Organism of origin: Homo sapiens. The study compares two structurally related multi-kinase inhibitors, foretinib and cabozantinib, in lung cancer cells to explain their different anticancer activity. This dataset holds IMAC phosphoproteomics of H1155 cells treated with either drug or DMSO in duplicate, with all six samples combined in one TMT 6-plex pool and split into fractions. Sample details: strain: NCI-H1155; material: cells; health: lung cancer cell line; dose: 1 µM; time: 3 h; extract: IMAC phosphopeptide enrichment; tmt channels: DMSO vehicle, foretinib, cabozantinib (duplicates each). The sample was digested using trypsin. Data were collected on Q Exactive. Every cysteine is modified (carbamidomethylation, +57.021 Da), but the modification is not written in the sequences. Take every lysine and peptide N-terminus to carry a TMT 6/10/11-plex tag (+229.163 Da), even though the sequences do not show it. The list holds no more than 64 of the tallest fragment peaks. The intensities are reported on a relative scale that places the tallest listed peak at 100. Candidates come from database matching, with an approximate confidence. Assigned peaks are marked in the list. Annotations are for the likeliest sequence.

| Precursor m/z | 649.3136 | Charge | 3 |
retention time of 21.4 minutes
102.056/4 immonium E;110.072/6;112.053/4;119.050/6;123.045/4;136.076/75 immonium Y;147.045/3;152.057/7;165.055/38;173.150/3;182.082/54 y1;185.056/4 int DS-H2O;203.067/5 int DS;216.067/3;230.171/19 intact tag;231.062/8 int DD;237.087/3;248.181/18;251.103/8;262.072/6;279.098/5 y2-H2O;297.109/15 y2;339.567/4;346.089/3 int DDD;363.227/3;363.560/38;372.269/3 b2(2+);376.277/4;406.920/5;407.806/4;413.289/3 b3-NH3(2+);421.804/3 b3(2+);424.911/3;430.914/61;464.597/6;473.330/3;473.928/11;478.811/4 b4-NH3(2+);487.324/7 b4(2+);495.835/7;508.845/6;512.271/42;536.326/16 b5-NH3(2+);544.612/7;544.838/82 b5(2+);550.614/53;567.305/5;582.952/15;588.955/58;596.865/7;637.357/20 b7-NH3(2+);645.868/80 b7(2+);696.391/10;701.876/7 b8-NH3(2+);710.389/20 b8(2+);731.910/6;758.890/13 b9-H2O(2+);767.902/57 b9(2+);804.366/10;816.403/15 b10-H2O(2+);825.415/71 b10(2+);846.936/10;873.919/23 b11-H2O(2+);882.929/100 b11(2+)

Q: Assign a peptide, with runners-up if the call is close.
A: RKVMDSDEDDDY
Estimated confidence: confident

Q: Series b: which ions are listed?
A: b2, b3, b4, b5, b7, b8, b9, b10 and b11.

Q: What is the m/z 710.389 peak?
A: What appears at m/z 710.389 is b8(2+), namely the first 8 residues (RKVMDSDE), charge 2+.

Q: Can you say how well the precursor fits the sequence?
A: With a calculated m/z of 649.3120, the error comes to +2.5 ppm.